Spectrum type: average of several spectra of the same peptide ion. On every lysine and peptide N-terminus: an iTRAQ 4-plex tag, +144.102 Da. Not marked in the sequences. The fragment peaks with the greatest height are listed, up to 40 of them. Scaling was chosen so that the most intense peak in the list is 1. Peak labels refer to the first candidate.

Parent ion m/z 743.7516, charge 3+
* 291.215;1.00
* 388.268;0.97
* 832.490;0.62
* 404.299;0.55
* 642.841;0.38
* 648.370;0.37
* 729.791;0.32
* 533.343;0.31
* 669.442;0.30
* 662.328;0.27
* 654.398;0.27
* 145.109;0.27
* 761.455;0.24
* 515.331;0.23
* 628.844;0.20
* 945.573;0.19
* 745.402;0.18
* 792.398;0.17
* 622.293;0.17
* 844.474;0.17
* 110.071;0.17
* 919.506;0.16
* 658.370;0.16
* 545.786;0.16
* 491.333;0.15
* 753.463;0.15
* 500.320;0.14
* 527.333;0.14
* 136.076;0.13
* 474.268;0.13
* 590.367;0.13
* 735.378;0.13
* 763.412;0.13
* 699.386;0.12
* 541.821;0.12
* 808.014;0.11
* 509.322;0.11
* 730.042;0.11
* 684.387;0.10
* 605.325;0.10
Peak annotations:
y1 291.215
y2 404.299
y3 533.343
y4 648.370
y5 761.455
y6 832.490
y7 945.573
y8^2 541.821
y11^2 684.387
b6 763.412
b8 919.506
b11^2 642.841
b12^2 699.386
y3-H2O 515.331
b4-H2O 527.333
b5-H2O 658.370
b6-H2O 745.402
b7-H2O 844.474
immonium H 110.071
whole tag 145.109
Sequence: VISTMSVGIDHLALDEIK - 99%
Elemental formula: C93[13C]6H169N23[15N]2O30S; Calculated monoisotopic mass: 2228.2330 Da; Intensity explained: 57%; Stretches of unproven order: V1-S6, I9-D10

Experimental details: Organism(s): Plasmodium falciparum. Fragmentation technique: HCD.